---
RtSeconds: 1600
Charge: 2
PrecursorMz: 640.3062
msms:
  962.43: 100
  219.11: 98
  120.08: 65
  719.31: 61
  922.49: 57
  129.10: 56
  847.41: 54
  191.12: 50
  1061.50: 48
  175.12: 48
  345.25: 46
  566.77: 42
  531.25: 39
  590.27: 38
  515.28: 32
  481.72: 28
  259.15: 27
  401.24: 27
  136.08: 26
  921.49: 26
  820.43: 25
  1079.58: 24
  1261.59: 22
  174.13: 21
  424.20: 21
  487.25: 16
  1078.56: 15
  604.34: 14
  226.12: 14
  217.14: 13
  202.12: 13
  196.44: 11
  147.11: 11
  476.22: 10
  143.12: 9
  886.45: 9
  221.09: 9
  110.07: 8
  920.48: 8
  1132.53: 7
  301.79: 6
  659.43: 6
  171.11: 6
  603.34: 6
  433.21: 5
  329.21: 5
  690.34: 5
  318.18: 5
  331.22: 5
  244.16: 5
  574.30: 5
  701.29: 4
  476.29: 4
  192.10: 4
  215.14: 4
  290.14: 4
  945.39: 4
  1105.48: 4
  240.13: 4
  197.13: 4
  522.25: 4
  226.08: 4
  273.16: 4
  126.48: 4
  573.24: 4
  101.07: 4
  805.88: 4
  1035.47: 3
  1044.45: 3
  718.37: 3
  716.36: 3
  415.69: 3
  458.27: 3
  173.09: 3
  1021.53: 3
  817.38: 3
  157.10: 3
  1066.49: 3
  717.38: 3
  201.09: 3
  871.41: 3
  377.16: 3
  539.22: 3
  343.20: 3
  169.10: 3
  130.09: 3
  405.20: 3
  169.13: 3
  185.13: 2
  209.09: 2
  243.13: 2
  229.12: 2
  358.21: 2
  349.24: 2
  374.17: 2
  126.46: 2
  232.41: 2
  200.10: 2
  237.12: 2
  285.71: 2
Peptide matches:
1. FAVDKENWDR, probability 0.99
Precursor mass error: -1.1 ppm
Backbone bonds with an ion: 9 of 9
Organism: Sordaria macrospora
Measured neutral mass: 1278.598 Da
Cleavage: one end was not made by the enzyme
Residues whose order the peaks leave open: none
Peak labels: 120.08: immonium F; 143.12: int(AV-CO); 171.11: int(AV); 175.12: y1; 191.12: a2; 219.11: b2; 290.14: y2; 318.18: b3; 343.20: int(VDK); 415.69: y6-NH3^2; 424.20: y6^2; 433.21: b4; 476.22: y3; 481.72: y7^2; 522.25: y8-H2O^2; 531.25: y8^2; 566.77: y9^2; 573.24: y4-NH3; 590.27: y4; 690.34: b6; 701.29: y5-H2O; 719.31: y5; 847.41: y6; 945.39: y7-NH3; 962.43: y7; 1044.45: y8-NH3; 1061.50: y8; 1105.48: b9; 1132.53: y9

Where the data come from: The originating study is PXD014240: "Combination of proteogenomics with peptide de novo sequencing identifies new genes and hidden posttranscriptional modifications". The sample was taken from Sordaria macrospora. Sample conditions: strain: R19027 (wild type); genotype: wild type; genome: PRJNA391581; material: mycelium; time: 7 days; medium: BMM liquid medium; method: trypsin digestion, pH 8. The peptides result from digestion with trypsin.